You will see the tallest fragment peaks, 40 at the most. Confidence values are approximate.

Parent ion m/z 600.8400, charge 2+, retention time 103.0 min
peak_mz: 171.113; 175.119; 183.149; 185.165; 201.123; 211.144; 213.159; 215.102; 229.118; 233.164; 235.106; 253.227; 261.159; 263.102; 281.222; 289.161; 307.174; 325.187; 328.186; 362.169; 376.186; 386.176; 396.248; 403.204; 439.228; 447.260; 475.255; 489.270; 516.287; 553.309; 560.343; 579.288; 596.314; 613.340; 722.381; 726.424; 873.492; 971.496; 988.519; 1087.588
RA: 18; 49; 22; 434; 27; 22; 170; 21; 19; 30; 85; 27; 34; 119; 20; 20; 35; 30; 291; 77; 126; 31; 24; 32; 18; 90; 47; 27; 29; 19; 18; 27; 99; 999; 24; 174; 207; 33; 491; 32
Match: LVDFLPLNNR
Conf.: 99%
Modified residues: none; Molecular formula: C55H89N15O15; Share of listed intensity explained: 94%; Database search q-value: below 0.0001; Source protein: Propionyl-CoA carboxylase beta chain (pccB, Q5LUG0); Residues: 241-250; Taxon: Ruegeria pomeroyi; Precursor neutral mass: 1199.665 Da
Assigned peaks: 175.119: y1, 183.149: internal-LP-CO, 185.165: a2, 211.144: internal-LP, 213.159: b2, 215.102: internal-VD, 233.164: internal-FL-CO, 235.106: internal-DF-CO, 261.159: internal-FL, 263.102: internal-DF, 289.161: y2, 307.174: y5++, 325.187: internal-PLN, 328.186: b3, 362.169: internal-VDF, 376.186: internal-DFL, 386.176: y3-NH3, 403.204: y3, 439.228: internal-PLNN, 447.260: a4, 475.255: b4, 516.287: y4, 596.314: y5-NH3, 613.340: y5, 726.424: y6, 873.492: y7, 971.496: y8-NH3, 988.519: y8, 1087.588: y9

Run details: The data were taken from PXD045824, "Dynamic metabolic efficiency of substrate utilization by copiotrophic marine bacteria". Organisms in this study: Alteromonas macleodii and Ruegeria pomeroyi DSS-3. Experimental condition: strain: DSS-3; material: cells; medium: acetate. enzyme=trypsin. The spectra were recorded on Orbitrap Fusion.